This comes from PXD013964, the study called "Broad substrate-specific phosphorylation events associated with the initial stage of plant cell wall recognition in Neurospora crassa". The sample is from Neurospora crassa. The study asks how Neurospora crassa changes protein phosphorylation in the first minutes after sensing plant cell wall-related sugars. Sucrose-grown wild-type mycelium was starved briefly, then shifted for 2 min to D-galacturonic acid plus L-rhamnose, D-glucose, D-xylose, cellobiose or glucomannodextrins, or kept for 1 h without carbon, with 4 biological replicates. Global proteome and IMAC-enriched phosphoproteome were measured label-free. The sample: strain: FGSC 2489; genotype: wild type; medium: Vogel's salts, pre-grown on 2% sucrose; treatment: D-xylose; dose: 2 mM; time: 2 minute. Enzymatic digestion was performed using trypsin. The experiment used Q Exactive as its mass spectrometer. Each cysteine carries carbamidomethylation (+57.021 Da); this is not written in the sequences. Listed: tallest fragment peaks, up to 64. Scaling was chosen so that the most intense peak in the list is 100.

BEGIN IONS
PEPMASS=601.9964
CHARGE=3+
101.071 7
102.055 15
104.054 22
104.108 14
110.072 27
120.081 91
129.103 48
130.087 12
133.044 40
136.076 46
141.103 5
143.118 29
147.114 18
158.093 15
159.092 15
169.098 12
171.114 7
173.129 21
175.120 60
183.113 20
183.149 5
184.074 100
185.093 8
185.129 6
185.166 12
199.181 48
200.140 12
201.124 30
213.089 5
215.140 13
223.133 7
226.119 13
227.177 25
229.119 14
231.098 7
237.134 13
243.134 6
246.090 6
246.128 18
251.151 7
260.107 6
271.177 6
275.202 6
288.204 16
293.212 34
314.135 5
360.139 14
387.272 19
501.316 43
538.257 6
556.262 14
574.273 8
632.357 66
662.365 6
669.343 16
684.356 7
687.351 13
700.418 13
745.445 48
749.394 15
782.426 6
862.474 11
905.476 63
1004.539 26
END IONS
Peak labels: y1 +R = 175.120 | y2 +L = 288.204 | y3 +V = 387.272 | y4 +N = 501.316 | y5 +M = 632.357 | y6 +L = 745.445 | y7 +C = 905.476 | y8 +V = 1004.539 | b2 +LL = 227.177 | b6 = 687.351 | y1-NH3 = 158.093 | y2-NH3 = 271.177 | b6-H2O = 669.343 | b7-H2O = 782.426 | a2 = 199.181 | TEE internal = 360.139 | E immonium = 102.055 | M immonium = 104.054 | C(cam) immonium = 133.044
Rank 1: LLTTEEIVCLMNVLR (prob. 99%)
Monoisotopic mass: 1802.9634 Da; Error: +2.2 ppm; Matched intensity: 42%; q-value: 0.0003; Species: Neurospora crassa; Order not shown by the fragments: T3-E6